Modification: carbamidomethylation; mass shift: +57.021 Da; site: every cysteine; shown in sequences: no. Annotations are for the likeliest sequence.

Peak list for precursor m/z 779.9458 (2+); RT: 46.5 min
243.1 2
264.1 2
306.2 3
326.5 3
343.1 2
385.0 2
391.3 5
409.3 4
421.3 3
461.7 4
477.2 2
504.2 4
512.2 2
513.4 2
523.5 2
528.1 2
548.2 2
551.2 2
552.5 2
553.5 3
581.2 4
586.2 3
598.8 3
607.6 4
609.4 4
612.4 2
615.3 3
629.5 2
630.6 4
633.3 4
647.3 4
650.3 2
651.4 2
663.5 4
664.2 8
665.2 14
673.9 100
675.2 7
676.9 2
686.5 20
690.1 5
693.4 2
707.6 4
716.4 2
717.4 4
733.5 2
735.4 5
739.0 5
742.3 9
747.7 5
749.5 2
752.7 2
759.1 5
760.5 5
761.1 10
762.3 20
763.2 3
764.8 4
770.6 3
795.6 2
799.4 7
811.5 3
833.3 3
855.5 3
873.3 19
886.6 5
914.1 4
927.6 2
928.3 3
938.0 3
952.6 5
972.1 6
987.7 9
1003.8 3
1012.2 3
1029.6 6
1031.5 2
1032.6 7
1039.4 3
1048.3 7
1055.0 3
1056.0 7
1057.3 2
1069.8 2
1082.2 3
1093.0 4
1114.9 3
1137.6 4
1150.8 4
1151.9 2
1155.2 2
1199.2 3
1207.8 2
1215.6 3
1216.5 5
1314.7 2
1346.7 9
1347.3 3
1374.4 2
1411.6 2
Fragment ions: 409.3 [b4] | 665.2 [y12-H2O++] | 673.9 [y12++] | 686.5 [y6] | 742.3 [b7-H2O] | 760.5 [b7] | 855.5 [b8-H2O] | 873.3 [b8] | 886.6 [y8] | 952.6 [b9-H2O] | 987.7 [y9] | 1069.8 [b10] | 1346.7 [y12]
Match: LVPVYTSLPVVTDR, probability 99%
Molecular formula: C72H119N17O21
Calculated mass: 1557.8766 Da
Error: +0.3 ppm
Intensity explained: 40%

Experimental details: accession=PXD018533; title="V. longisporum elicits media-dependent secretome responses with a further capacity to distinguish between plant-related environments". This one is from Verticillium longisporum. Experimental condition: strain: Vl43; material: culture supernatant (exoproteome); medium: simulated xylem medium; time: 4 days in test medium after 4 days pre-culture. Digestion: trypsin. Data were collected with CID fragmentation on LTQ Orbitrap Velos. MS2 resolution: low (0.5 m/z tolerance).